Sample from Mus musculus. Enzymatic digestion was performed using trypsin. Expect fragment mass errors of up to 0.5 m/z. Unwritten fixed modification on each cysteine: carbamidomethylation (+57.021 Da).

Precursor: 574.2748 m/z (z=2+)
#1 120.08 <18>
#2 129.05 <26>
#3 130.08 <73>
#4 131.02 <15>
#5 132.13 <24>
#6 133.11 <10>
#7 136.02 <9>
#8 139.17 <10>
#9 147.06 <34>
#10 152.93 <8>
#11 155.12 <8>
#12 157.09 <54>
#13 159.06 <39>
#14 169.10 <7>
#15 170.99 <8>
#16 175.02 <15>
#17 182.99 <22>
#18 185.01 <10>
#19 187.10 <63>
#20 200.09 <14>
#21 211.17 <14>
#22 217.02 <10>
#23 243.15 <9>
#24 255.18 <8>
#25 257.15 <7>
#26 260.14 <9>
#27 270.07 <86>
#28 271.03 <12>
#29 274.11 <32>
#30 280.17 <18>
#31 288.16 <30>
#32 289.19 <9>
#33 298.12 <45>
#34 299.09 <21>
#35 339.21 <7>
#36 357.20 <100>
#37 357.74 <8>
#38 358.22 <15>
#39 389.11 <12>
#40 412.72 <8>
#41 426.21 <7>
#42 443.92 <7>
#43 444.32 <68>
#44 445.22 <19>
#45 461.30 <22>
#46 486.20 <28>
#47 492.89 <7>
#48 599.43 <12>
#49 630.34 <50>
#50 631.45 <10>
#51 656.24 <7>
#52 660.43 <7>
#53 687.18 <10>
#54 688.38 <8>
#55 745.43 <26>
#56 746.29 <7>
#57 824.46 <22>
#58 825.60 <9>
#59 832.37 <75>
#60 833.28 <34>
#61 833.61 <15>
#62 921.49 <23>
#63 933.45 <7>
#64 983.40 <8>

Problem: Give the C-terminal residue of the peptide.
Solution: Lysine (K).

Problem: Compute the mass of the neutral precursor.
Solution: 1146.535 Da, i.e. (m/z − 1.00728) × 2.

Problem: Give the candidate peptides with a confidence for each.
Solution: EWSDWSPLK
How sure: 99%

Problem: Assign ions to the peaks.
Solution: 357.20 y3, 832.37 y7, 130.08 y1-NH3, 444.32 y4, 630.34 y5, 298.12 b2-H2O, 159.06 imm W, 147.06 y1, 833.28 y7 iso1, 288.16 a2, 129.05 y1-H2O, 745.43 y6, 445.22 y4 iso1, 631.45 y5 iso1, 243.15 y2-NH3, 260.14 y2, 983.40 b8-H2O, 746.29 y6 iso1, 339.21 y3-H2O, 426.21 y4-H2O

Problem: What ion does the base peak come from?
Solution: The ion observed at m/z 357.20 is y3. It represents the last 3 residues (PLK), charge 1+.

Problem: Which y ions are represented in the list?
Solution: y1, y2, y3, y4, y5, y6 and y7.

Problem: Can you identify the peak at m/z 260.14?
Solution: The ion observed at m/z 260.14 is y2. It represents the last 2 residues (LK), charge 1+.